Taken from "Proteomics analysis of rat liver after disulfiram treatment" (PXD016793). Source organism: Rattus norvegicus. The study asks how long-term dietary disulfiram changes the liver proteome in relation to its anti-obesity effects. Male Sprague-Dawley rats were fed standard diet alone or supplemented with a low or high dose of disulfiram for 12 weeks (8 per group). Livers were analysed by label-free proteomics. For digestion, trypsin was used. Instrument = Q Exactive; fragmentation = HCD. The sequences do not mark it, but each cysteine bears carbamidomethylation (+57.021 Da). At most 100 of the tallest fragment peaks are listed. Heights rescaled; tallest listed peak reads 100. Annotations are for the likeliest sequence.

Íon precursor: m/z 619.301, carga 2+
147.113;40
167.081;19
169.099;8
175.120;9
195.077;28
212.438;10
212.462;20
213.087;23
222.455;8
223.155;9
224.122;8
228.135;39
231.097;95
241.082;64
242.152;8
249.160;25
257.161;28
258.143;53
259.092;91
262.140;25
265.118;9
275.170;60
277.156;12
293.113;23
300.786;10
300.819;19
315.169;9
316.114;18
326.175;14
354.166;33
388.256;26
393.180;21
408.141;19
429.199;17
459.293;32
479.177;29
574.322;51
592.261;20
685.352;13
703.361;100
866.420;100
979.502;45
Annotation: y1 +K 147.11; y2 +Q 275.17; y3 +I 388.26; y4 +A 459.29; y5 +D 574.32; y6 +E 703.36; y7 +Y 866.42; y8 +L 979.50; b2 +EE 259.09; y2-H2O 257.16; y2-NH3 258.14; y6-H2O 685.35; b2-H2O 241.08; b3-H2O 354.17; a2 231.10; int(IQ) 242.15; int(LY-CO) 249.16; int(YE-CO) 265.12; int(LY) 277.16; int(YE) 293.11; int(EDA) 316.11; int(YED) 408.14; int(EDAI) 429.20; int(YEDA) 479.18
Peptide: EELYEDAIQK
Reliability: 99%
Elemental formula: C54H84N12O21
Calculated mass: 1236.5874 Da
Share of listed intensity explained: 77%
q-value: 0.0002
Species: Rattus norvegicus
Precursor neutral mass: 1236.587 Da